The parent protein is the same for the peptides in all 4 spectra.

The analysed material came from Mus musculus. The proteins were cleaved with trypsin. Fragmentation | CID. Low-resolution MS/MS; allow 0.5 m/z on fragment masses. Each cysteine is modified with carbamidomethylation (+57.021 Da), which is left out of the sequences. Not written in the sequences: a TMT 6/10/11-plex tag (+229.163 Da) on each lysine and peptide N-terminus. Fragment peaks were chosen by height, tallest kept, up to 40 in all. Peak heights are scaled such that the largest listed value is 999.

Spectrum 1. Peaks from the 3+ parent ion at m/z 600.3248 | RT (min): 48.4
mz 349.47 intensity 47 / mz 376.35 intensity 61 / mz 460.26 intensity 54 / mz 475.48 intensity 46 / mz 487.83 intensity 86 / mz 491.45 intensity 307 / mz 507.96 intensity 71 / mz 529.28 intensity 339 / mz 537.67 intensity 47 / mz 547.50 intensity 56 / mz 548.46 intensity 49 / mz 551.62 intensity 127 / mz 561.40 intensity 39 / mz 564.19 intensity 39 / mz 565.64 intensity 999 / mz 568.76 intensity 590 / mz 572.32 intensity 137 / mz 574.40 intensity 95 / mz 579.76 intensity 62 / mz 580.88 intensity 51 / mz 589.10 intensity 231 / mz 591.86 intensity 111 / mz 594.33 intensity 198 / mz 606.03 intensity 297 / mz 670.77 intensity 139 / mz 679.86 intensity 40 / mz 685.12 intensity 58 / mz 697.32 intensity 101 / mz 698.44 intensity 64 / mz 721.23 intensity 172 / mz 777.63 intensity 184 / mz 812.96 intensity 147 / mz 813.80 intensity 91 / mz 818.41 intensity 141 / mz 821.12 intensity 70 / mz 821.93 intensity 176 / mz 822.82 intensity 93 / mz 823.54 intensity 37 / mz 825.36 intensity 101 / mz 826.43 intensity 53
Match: TEEGGDRGAPGLALAR
Probability correct: 0.99
Interpreted peaks: 460.26 = b2, 487.83 = b7^2, 491.45 = y10^2, 551.62 = b9^2, 589.10 = b3, 594.33 = p-H2O^3, 606.03 = y13^2, 670.77 = y14^2, 697.32 = y7, 721.23 = b13^2, 777.63 = b14^2, 812.96 = b15^2, 818.41 = b6, 825.36 = y9, 826.43 = y9 13C

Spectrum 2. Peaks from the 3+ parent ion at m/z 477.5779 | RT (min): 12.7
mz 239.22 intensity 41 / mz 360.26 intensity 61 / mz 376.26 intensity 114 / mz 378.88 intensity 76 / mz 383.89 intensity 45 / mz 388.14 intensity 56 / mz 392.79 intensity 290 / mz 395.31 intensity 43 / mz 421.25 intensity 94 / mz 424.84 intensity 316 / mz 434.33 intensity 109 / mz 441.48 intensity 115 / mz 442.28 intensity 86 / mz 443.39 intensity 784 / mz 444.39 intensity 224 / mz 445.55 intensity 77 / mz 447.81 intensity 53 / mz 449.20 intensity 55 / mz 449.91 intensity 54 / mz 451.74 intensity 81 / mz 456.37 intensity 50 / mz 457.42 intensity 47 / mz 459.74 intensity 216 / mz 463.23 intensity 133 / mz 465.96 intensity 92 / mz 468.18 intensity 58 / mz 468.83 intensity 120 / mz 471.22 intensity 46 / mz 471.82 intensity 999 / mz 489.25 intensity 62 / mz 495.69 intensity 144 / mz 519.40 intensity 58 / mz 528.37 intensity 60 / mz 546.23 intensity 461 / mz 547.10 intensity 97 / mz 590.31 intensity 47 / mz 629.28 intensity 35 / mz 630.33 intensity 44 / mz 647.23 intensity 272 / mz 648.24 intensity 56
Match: NSDTHGTLGSGR
Probability correct: 0.99
Interpreted peaks: 376.26 = y4, 392.79 = y8^2 or b5^2, 421.25 = b6^2, 434.33 = y9-H2O^2, 443.39 = y9^2, 471.22 = y5-H2O, 489.25 = y5, 546.23 = b3, 547.10 = b3 13C, 590.31 = y6, 647.23 = y7 or b4

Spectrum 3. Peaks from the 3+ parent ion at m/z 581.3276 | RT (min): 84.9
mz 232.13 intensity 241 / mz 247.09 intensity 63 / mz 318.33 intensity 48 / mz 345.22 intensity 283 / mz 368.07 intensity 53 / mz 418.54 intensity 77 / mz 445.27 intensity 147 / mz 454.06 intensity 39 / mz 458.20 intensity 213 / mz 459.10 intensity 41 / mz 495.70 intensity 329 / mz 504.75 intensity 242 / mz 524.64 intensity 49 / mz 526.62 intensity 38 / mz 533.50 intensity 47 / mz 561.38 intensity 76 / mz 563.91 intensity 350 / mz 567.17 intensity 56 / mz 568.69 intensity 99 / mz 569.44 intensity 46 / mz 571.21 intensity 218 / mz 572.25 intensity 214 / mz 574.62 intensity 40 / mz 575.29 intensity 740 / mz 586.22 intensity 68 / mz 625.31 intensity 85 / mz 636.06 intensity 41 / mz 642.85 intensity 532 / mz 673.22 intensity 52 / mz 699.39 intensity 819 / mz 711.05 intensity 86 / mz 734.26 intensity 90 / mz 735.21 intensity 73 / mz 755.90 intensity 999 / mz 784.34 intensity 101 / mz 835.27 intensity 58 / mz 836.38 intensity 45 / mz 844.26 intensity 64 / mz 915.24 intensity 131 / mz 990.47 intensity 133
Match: YNEVTATYLLLGR
Probability correct: 0.99
Interpreted peaks: 232.13 = y2, 345.22 = y3, 445.27 = b6-H2O^2 or y8-NH3^2, 458.20 = y4, 459.10 = y4 13C, 504.75 = b7^2 or y9^2, 571.21 = y5, 575.29 = p-H2O^3, 586.22 = b8^2, 636.06 = b3, 642.85 = b9^2, 699.39 = b10^2, 734.26 = y6, 755.90 = b11^2, 784.34 = b12^2, 835.27 = y7, 990.47 = y9-NH3 or b7-H2O

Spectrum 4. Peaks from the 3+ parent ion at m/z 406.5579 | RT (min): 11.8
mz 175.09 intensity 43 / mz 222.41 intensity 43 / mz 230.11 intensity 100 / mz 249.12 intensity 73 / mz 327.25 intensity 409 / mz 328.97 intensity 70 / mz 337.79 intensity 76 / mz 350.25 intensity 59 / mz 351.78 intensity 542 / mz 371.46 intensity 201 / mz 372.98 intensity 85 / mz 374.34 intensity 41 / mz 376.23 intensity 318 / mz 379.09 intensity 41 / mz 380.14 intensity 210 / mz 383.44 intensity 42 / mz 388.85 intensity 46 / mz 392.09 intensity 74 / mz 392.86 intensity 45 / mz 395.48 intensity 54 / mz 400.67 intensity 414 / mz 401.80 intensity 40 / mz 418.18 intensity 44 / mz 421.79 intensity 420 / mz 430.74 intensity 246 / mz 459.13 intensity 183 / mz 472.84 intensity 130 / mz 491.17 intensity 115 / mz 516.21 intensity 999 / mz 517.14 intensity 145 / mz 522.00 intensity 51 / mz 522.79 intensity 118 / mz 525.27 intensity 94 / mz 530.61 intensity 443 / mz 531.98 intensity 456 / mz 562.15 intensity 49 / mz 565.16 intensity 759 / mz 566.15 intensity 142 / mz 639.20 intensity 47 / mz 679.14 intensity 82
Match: STFHGGQVR
Probability correct: 0.99
Interpreted peaks: 175.09 = y1, 230.11 = y4^2, 327.25 = y6^2, 351.78 = b4^2, 380.14 = b5^2, 418.18 = b2, 459.13 = y4, 472.84 = b7^2, 516.21 = y5, 517.14 = y5 13C, 565.16 = b3, 566.15 = b3 13C

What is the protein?
MAP/microtubule affinity-regulating kinase 4 (Mark4, Q8CIP4).

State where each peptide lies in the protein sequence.
NSDTHGTLGSGR (14-25), YNEVTATYLLLGR (357-369), TEEGGDRGAPGLALAR (371-386), STFHGGQVR (567-575).

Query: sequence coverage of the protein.
They cover 50 of 752 residues (7%).